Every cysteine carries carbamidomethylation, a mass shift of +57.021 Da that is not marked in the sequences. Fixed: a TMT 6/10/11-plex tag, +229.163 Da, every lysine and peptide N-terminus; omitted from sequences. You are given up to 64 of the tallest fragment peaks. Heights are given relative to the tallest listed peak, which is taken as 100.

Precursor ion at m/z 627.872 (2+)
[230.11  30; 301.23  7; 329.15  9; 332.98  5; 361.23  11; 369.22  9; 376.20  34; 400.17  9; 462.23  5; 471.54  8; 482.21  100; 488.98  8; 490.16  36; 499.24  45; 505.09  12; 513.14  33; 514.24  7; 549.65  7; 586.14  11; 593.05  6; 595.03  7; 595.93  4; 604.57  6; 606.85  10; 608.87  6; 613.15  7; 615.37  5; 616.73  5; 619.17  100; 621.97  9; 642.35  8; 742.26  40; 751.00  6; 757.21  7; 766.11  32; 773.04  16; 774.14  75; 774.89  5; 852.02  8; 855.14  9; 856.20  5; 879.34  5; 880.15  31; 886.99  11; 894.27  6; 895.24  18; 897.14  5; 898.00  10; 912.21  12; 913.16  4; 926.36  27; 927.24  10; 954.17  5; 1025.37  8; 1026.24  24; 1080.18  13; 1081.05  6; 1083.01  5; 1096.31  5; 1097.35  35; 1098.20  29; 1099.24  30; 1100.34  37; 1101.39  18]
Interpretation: VGQVELGPAR, 99%
Mods: only the fixed ones
Intensity explained: 14%
Backbone bonds with an ion: 4 of 9
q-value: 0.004
Protein match: Kinesin-like protein KIFC2 (Kifc2, O08672)
Protein positions: 729-738
Observed mass: 1253.729 Da
Explained peaks:
[230.11  30 ?; 301.23  7 a1; 329.15  9 b1; 332.98  5 ?; 361.23  11 ?; 369.22  9 ?; 376.20  34 ?; 400.17  9 y4; 462.23  5 ?; 471.54  8 ?; 482.21  100 ?; 488.98  8 ?; 490.16  36 ?; 499.24  45 ?; 505.09  12 ?; 513.14  33 y5; 514.24  7 ?; 549.65  7 ?; 586.14  11 ?; 593.05  6 ?; 595.03  7 ?; 595.93  4 ?; 604.57  6 ?; 606.85  10 ?; 608.87  6 ?; 613.15  7 b4; 615.37  5 ?; 616.73  5 ?; 619.17  100 ?; 621.97  9 ?; 642.35  8 y6; 742.26  40 b5; 751.00  6 ?; 757.21  7 ?; 766.11  32 ?; 773.04  16 ?; 774.14  75 ?; 774.89  5 ?; 852.02  8 ?; 855.14  9 ?; 856.20  5 ?; 879.34  5 ?; 880.15  31 ?; 886.99  11 ?; 894.27  6 ?; 895.24  18 ?; 897.14  5 ?; 898.00  10 ?; 912.21  12 ?; 913.16  4 ?; 926.36  27 y9; 927.24  10 y9 isotope; 954.17  5 ?; 1025.37  8 ?; 1026.24  24 ?; 1080.18  13 ?; 1081.05  6 ?; 1083.01  5 ?; 1096.31  5 ?; 1097.35  35 ?; 1098.20  29 ?; 1099.24  30 ?; 1100.34  37 ?; 1101.39  18 ?]

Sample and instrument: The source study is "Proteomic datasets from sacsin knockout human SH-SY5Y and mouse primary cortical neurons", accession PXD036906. The sample comes from Mus musculus. Proteins were subjected to digestion with trypsin. The fragmentation method was CID. Fragments were measured at unit resolution, so match them within 0.5 m/z.